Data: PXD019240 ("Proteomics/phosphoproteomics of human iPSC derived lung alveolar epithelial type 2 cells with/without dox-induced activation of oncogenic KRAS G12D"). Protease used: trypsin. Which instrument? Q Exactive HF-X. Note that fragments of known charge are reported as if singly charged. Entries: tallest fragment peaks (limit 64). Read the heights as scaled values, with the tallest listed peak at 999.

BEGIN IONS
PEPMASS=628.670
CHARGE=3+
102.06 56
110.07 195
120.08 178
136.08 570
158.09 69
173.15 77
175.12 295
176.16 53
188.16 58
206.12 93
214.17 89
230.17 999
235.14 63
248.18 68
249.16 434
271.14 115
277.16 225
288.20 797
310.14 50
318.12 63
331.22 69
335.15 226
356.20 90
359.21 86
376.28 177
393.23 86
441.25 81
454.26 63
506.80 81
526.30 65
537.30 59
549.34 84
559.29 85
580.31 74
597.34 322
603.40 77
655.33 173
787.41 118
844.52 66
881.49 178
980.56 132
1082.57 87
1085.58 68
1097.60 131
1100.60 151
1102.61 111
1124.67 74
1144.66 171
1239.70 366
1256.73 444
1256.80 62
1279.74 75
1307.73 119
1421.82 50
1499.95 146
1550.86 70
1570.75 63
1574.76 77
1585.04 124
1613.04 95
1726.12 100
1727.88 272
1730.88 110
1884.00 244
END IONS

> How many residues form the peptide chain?
It has 11 residues.

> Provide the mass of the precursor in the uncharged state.
1882.988 Da, from (m/z − 1.00728) × 3.

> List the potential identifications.
(+229.16)-EAELDK(+229.16)YLEC(+57.02)R (confidence 99%)

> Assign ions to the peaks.
- y1, 175.12
- y2, 335.15
- y6, 1097.60
- b1, 359.21
- b3, 559.29
- b5, 787.41
- b6, 1144.66
- b7, 1307.73
- y1-NH3, 158.09
- y2-NH3, 318.12
- a1, 331.22
- a7, 1279.74
- parent, 1884.00
- immonium E, 102.06
- immonium Y, 136.08
- intact tag, 230.17

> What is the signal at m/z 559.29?
m/z 559.29: b3, the first 3 residues (EAE), charge 1+.